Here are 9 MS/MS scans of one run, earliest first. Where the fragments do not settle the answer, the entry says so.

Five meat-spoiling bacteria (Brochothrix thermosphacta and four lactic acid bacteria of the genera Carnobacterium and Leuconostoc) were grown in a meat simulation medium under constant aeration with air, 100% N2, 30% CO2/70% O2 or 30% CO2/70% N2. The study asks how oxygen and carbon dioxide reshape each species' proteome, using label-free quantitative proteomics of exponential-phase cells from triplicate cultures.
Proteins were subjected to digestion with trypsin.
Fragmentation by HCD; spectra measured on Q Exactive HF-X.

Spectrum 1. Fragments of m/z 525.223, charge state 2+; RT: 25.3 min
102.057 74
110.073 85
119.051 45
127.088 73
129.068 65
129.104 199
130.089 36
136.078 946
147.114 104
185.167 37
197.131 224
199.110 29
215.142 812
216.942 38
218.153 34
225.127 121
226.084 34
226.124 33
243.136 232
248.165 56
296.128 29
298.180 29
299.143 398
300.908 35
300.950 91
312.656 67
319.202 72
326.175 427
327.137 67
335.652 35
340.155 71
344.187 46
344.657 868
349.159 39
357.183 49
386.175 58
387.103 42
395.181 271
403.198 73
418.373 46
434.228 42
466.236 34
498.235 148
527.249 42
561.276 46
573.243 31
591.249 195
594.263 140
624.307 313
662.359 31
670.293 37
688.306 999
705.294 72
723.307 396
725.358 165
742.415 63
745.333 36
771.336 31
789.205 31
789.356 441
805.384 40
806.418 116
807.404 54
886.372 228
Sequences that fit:
* YYEC[Carbamidomethyl]DATK - confident, 99%
PTMs: carbamidomethylation on C4
Peak assignments: 102.057: E immonium, 129.104: y1-H2O, 130.089: y1-NH3, 136.078: Y immonium, 147.114: y1, 248.165: y2, 299.143: a2, 319.202: y3, 327.137: b2, 434.228: y4, 594.263: y5, 705.294: y6-H2O, 723.307: y6, 886.372: y7

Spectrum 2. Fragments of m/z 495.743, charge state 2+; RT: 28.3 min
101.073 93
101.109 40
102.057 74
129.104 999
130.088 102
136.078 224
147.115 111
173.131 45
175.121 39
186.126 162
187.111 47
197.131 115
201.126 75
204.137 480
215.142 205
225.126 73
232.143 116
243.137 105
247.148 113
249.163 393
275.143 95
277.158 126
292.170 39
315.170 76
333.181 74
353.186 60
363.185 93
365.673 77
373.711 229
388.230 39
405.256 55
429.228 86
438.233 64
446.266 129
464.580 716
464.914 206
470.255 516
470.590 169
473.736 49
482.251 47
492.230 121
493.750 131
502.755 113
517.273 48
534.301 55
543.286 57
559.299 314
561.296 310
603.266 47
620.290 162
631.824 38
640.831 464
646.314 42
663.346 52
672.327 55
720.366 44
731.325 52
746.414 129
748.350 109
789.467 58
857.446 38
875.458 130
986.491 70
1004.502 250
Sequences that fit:
* ELQQEMGR - fairly confident, 90%
PTMs: none
Species: Carnobacterium maltaromaticum
Peak assignments: 101.073: Q immonium, 102.057: a1, 175.121: y1, 215.142: a2, 225.126: b2-H2O, 232.143: y2, 243.137: b2, 353.186: b3-H2O, 363.185: y3, 365.673: y6-H2O++, 492.230: y4, 603.266: y5-NH3, 620.290: y5, 731.325: y6-NH3, 748.350: y6

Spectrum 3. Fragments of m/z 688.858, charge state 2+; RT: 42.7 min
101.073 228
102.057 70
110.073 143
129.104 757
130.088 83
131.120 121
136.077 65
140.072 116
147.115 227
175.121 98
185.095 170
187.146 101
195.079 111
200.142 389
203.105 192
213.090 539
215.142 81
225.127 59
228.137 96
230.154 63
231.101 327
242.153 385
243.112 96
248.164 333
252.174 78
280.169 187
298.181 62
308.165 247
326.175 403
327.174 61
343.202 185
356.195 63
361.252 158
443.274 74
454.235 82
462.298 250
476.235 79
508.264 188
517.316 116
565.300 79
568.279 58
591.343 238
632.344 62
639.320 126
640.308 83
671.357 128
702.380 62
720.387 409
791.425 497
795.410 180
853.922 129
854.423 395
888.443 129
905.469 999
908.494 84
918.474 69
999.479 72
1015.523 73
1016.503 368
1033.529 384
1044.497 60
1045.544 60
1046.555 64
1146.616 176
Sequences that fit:
* ETLQNAEETLTK - confident, 99%
PTMs: none
Species: Carnobacterium maltaromaticum
Peak assignments: 101.073: Q immonium, 102.057: a1, 129.104: y1-H2O, 130.088: y1-NH3, 147.115: y1, 187.146: internal TL-CO, 203.105: a2, 213.090: b2-H2O, 215.142: internal TL, 230.154: y2-H2O, 231.101: b2, 242.153: internal LQ, 243.112: internal QN, 248.164: y2, 326.175: b3-H2O, 343.202: internal TLQ, 356.195: internal LQN, 361.252: y3, 454.235: b4-H2O, 462.298: y4, 508.264: y9-H2O++, 565.300: y10-NH3++, 568.279: b5-H2O, 591.343: y5, 639.320: b6-H2O, 640.308: b6-NH3, 702.380: y6-H2O, 720.387: y6, 791.425: y7, 888.443: y8-NH3, 905.469: y8, 1015.523: y9-H2O, 1016.503: y9-NH3, 1033.529: y9, 1146.616: y10
Apparently also in the isolation window: NLKPSQAYDHLYDSAIAR (3+), giving 175.121: y1, 228.137: b2, 517.316: y5, 632.344: y6, 795.410: y7, 908.494: y8

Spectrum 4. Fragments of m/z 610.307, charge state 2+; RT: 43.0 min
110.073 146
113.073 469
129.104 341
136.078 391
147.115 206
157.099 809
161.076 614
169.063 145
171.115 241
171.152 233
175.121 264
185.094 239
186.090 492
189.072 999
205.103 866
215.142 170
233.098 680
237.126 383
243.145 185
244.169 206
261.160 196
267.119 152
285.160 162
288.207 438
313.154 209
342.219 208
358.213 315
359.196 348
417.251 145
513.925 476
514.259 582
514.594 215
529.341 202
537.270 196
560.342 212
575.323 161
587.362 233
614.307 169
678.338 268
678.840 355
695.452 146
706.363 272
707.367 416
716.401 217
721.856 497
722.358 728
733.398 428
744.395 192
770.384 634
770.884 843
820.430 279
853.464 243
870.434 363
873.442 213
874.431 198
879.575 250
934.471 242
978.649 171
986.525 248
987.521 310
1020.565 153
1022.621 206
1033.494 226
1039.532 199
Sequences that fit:
* DGLNSPVFEGGK - fairly confident, 90%
PTMs: none
Species: Carnobacterium maltaromaticum
Peak assignments: 129.104: y1-H2O, 147.115: y1, 261.160: y3, 537.270: y5, 733.398: y7, 820.430: y8, 934.471: y9
Apparently also in the isolation window: GMVPSGASTGEHEAVELR (3+), giving 175.121: y1, 189.072: b2, 288.207: y2, 417.251: y3, 587.362: y5, 716.401: y6, 853.464: y7, 1039.532: y9

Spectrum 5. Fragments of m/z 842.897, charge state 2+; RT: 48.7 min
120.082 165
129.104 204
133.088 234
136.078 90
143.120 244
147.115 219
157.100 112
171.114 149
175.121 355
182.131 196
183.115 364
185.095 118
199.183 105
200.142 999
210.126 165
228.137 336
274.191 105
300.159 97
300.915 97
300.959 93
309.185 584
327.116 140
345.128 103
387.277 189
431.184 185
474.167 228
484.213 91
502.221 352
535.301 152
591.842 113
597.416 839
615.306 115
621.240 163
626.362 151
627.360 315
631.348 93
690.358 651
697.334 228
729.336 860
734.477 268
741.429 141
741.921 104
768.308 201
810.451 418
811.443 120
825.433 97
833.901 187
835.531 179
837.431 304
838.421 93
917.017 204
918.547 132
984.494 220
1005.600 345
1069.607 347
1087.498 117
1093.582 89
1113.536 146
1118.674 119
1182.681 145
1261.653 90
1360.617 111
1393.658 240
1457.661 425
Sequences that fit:
* QVPSC[Carbamidomethyl]EFFPM[Oxidation]EAVK - confident, 99%
PTMs: carbamidomethylation on C5 and oxidation on M10
Species: Carnobacterium maltaromaticum
Peak assignments: 120.082: F immonium, 129.104: y1-H2O, 147.115: y1, 200.142: a2, 210.126: b2-H2O, 228.137: b2, 300.159: internal EAV, 327.116: internal PSC[Carbamidomethyl]-H2O, 345.128: internal PSC[Carbamidomethyl], 621.240: internal PSC[Carbamidomethyl]EF, 626.362: y6-CH4SO, 690.358: y6, 697.334: y12-CH4SO++, 729.336: y12++, 768.308: internal PSC[Carbamidomethyl]EFF, 833.901: prec-H2O++, 837.431: y7, 984.494: y8, 1113.536: y9, 1360.617: y11, 1393.658: y12-CH4SO, 1457.661: y12
Apparently also in the isolation window: SDLDALSM[Oxidation]THPILVR (2+), giving 175.121: y1, 274.191: y2, 387.277: y3, 431.184: b4, 502.221: b5, 597.416: y5, 615.306: b6, 734.477: y6, 1182.681: y10

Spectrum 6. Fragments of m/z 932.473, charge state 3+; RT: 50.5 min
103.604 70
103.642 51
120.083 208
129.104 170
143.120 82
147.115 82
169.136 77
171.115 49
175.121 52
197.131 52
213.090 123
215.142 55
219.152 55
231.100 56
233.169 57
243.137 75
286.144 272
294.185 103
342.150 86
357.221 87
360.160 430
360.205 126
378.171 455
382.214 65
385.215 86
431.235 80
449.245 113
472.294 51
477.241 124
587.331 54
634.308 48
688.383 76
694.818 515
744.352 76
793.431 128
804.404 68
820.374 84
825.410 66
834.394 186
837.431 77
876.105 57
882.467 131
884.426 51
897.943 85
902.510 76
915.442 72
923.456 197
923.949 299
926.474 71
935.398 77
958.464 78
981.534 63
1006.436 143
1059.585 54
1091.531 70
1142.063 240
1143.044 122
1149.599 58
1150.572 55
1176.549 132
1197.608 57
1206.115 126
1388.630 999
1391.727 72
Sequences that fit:
* GIDVKTEEETTRPADDSAPFASLAFK - fairly confident, 90%
PTMs: none
Peak assignments: 120.083: F immonium, 129.104: y1-H2O, 143.120: a2, 147.115: y1, 171.115: b2, 286.144: b3, 294.185: y2, 357.221: a4, 385.215: b4, 837.431: y23+++, 926.474: prec-H2O+++, 958.464: b18++, 1091.531: y20++, 1142.063: y21++, 1197.608: y22-NH3++, 1206.115: y22++

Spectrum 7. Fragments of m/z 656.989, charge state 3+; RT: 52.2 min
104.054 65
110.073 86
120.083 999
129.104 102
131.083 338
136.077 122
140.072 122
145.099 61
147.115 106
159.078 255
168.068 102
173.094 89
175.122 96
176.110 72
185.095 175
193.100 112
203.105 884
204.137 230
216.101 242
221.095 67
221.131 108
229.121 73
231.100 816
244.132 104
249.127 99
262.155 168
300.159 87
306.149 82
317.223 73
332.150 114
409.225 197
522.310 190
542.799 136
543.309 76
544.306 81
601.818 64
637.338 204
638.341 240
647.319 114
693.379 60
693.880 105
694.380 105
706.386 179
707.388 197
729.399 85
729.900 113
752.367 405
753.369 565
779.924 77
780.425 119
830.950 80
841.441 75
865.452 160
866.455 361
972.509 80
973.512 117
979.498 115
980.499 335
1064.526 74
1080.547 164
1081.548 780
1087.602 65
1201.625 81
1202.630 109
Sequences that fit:
* GYMVTAYENVTLWHER - tentative, 60%
Peak assignments: 104.054: M immonium, 110.073: H immonium, 136.077: Y immonium, 193.100: a2, 221.095: b2, 841.441: y6

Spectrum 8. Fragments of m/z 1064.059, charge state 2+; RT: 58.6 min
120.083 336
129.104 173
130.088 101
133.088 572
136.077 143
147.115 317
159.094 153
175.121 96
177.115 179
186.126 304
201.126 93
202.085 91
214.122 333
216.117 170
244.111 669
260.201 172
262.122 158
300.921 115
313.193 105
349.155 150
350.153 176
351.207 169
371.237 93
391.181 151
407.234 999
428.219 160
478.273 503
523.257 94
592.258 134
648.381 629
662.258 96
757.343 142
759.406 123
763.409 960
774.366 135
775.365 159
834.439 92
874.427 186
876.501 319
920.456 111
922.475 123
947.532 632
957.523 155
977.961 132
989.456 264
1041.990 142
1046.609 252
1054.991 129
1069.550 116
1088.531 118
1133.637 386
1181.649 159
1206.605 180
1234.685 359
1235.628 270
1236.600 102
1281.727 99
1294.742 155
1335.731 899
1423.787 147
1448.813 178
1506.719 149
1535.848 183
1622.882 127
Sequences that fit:
* GWFNSSITTGVAINGKSPYK - confident, 99%
PTMs: none
Species: Brochothrix thermosphacta
Peak assignments: 120.083: F immonium, 129.104: y1-H2O, 130.088: y1-NH3, 136.077: Y immonium, 147.115: y1, 159.094: W immonium, 216.117: a2, 244.111: b2, 349.155: internal FNS, 391.181: b3, 407.234: y3, 592.258: b5, 662.258: b6-NH3, 759.406: y15-H2O++, 774.366: b7-H2O, 1133.637: y11, 1234.685: y12, 1335.731: y13, 1448.813: y14, 1535.848: y15, 1622.882: y16

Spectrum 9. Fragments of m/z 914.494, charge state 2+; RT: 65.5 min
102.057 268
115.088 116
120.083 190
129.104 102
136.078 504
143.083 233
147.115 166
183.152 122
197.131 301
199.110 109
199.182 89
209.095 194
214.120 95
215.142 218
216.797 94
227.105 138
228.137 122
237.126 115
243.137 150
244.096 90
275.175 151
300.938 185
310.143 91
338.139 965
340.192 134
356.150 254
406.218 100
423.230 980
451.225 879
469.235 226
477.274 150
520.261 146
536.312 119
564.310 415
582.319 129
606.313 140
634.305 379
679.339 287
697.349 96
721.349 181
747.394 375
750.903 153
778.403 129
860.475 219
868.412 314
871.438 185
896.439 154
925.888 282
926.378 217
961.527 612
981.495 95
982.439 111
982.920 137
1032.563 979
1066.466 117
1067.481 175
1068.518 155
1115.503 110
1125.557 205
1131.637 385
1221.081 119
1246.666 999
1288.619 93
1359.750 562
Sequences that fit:
* EPEIIDVATLLNNMGAK - confident, 99%
PTMs: none
Species: Carnobacterium maltaromaticum
Peak assignments: 102.057: a1, 129.104: y1-H2O, 147.115: y1, 197.131: internal TL-H2O, 199.110: a2, 209.095: b2-H2O, 215.142: internal TL, 227.105: b2, 228.137: internal LN, 243.137: internal EI, 275.175: y3, 338.139: b3-H2O, 340.192: internal PEI, 356.150: b3, 406.218: y4, 451.225: b4-H2O, 469.235: b4, 520.261: y5, 564.310: b5-H2O, 582.319: b5, 634.305: y6, 679.339: b6-H2O, 697.349: b6, 747.394: y7, 778.403: b7-H2O, 860.475: y8, 961.527: y9, 1032.563: y10, 1131.637: y11, 1246.666: y12, 1359.750: y13